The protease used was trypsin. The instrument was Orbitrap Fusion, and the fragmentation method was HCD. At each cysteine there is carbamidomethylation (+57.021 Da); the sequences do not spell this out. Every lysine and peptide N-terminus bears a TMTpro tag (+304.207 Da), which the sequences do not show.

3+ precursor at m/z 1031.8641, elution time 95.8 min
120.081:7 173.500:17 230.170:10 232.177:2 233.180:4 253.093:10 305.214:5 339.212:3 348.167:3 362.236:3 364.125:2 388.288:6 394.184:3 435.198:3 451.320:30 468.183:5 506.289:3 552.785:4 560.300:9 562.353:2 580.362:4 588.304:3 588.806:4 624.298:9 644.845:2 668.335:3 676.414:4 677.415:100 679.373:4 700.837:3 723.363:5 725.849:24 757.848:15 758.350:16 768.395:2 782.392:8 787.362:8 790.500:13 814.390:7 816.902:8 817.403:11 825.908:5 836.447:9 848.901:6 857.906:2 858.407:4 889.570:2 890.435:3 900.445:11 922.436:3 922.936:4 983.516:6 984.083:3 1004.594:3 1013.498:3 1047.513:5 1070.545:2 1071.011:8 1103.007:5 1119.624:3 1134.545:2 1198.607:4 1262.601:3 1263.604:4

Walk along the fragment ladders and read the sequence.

The neutral mass calculated from the precursor m/z 1031.8641 and charge 3+ is 3092.570 Da.

The y series is read from the C-terminus and starts from water plus a proton (19.018):
y1 451.320: +432.302 = K(+304.21)
y2 580.362: +129.042 = E
y3 677.415: +97.053 = P
y4 790.500: +113.085 = L/I
y5 889.570: +99.070 = V
y6 1004.594: +115.024 = D
y7 1119.624: +115.030 = D
Remainder from the last y ion to MH+: 1973.95 = an unassigned stretch

b ladder, read from the N-terminal end, beginning with a proton (1.007):
b1 362.236: +361.229 = G with the terminal +304.21
b3 624.298: +262.062 = a gap that may be D + M(+15.99), or M + M (this step gives no order)
b4 787.362: +163.064 = Y
b5 900.445: +113.083 = L/I
b6 1047.513: +147.068 = F
b7 1134.545: +87.032 = S
b8 1262.601: +128.056 = Q

Given the precursor mass, the b ion at 1262.601 and the y ion at 1119.624 break bonds that are 712.36 apart: an unassigned stretch

Reading, N- to C-terminus: G[gap 262.062]YLFSQ[gap 712.36]DDVLPEK (unresolved stretches are given as masses). Any L could be I.

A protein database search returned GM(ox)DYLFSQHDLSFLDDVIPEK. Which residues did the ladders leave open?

M(ox)D weighs 262.062, for the gap of 262.062.
HDLSFL weighs 712.354, for the gap of 712.36.
The peptide's calculated mass is 3092.566 Da.

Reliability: firm, 99%
Fragment ions: [(677.415, "y3"), (451.320, "y1"), (758.350, "b10^2 13C"), (757.848, "b10^2"), (790.500, "y4"), (900.445, "b5"), (253.093, "int(HD)"), (560.300, "b3-CH4SO"), (624.298, "b3"), (836.447, "b5-CH4SO"), (787.362, "b4"), (120.081, "F immonium"), (814.390, "b11^2"), (848.901, "b12-H2O^2"), (983.516, "b6-CH4SO"), (1103.007, "b16^2"), (468.183, "int(SQHD)"), (1047.513, "b6"), (723.363, "b4-CH4SO"), (305.214, "whole tag"), (922.936, "b13-NH3^2"), (858.407, "b12^2 13C"), (1263.604, "b8 13C"), (1198.607, "b8-CH4SO"), (580.362, "y2"), (362.236, "b1"), (922.436, "b13-H2O^2"), (1262.601, "b8"), (1119.624, "y7"), (1004.594, "y6"), (339.212, "y3^2"), (1070.545, "b7-CH4SO"), (1134.545, "b7"), (562.353, "y2-H2O"), (889.570, "y5"), (857.906, "b12^2")]